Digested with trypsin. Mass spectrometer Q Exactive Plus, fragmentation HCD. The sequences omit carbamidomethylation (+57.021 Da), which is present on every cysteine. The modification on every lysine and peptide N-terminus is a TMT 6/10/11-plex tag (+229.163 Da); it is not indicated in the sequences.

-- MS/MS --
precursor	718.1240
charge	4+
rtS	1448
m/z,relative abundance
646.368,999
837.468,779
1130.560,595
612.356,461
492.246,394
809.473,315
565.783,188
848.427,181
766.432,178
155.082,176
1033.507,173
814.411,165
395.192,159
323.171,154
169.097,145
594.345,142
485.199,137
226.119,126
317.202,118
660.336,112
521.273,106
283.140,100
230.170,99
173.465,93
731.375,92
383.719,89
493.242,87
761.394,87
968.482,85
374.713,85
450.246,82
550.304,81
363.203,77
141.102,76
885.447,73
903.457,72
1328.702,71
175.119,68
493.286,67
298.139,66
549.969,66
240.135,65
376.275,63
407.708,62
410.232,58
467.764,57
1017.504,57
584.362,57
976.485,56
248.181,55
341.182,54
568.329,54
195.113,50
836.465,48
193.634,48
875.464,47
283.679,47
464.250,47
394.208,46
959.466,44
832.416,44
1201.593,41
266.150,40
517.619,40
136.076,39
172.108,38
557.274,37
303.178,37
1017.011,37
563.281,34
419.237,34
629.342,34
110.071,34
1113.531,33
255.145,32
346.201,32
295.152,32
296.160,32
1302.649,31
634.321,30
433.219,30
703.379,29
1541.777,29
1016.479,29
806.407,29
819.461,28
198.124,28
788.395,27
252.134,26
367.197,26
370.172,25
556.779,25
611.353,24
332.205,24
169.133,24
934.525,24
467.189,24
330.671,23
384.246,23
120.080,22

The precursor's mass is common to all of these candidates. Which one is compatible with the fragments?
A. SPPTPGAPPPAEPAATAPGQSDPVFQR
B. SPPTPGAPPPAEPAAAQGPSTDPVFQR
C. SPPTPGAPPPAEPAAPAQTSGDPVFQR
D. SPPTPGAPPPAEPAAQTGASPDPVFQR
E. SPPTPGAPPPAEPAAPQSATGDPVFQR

It's A: SPPTPGAPPPAEPAATAPGQSDPVFQR. b and y ion matches: 21 for A, 15 for B, 15 for C, 15 for D and 15 for E.

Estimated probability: 99%
Assigned peaks: 175.119 -> y1; 303.178 -> y2; 450.246 -> y3; 646.368 -> y5; 761.394 -> y6; 848.427 -> y7; 976.485 -> y8; 1033.507 -> y9; 1130.560 -> y10; 565.783 -> y10++; 1201.593 -> y11; 1302.649 -> y12; 1541.777 -> y15; 968.482 -> y19++; 1017.011 -> y20++; 317.202 -> b1; 612.356 -> b4; 766.432 -> b6; 837.468 -> b7; 934.525 -> b8; 1328.702 -> b12; 433.219 -> y3-NH3; 629.342 -> y5-NH3; 959.466 -> y8-NH3; 1016.479 -> y9-NH3; 1113.531 -> y10-NH3; 556.779 -> y10-H2O++; 557.274 -> y10-NH3++; 594.345 -> b4-H2O; 819.461 -> b7-H2O; 584.362 -> a4; 809.473 -> a7; 141.102 -> int AP-CO; 155.082 -> int PG; 169.097 -> int AP; 195.113 -> int PP; 226.119 -> int PGA; 240.135 -> int PAA; 266.150 -> int APP; 283.140 -> int PGQ; 296.160 -> int PPT; 298.139 -> int PAE; 323.171 -> int PGAP; 341.182 -> int PAAT; 363.203 -> int APPP; 370.172 -> int PGQS; 395.192 -> int PPAE; 485.199 -> int PGQSD; 492.246 -> int PPPAE; 521.273 -> int PPTPGA; 563.281 -> int PPAEPA; 120.080 -> imm. F; 230.170 -> cleaved tag; 1017.504 -> y20++ M+1